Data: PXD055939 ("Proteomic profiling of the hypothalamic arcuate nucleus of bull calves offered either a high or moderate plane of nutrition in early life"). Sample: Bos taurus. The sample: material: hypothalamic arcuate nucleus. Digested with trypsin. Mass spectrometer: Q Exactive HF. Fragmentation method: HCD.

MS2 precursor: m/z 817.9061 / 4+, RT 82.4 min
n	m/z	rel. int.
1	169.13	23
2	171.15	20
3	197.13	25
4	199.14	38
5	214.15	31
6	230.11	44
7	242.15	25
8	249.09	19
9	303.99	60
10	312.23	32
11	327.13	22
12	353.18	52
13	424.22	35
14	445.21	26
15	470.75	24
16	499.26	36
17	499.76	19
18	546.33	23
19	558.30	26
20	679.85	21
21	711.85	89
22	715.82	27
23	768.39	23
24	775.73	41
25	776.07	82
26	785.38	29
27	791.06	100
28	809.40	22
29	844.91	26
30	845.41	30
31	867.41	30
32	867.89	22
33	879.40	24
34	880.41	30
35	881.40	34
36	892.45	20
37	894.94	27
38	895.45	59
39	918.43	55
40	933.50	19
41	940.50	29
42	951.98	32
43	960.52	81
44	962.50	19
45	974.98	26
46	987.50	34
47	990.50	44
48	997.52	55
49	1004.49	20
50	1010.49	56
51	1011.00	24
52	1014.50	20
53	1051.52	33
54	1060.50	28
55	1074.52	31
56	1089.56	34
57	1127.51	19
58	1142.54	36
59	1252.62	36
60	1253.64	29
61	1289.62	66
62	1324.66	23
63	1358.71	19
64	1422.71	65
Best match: TQGEDVRVEGAFPVTM(ox)LPGDGVGPELM(ox)HAVK - strong, 90%
Mods: oxidation on M16 and oxidation on M27 | Monoisotopic mass: 3267.5904 Da | Error: +1.5 ppm | Share of listed intensity explained: 31% | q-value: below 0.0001 | Order not shown by the fragments: T1-Q2, G3-E9, G10-A11, P13-V14, T15-M16, P18-V22, P24-K31
Explained peaks:
  230.11 b2
  327.13 internal PGDG
  445.21 internal PVTM(ox)
  470.75 y8²⁺
  499.26 y9²⁺
  558.30 internal PVTM(ox)L
  711.85 y14²⁺
  768.39 y15²⁺
  785.38 b15-NH3²⁺
  867.41 b16²⁺
  892.45 y17²⁺
  940.50 y8
  990.50 y19²⁺
  997.52 y9
  1014.50 b9
  1142.54 b11
  1289.62 b12
  1358.71 y14-CH4SO
  1422.71 y14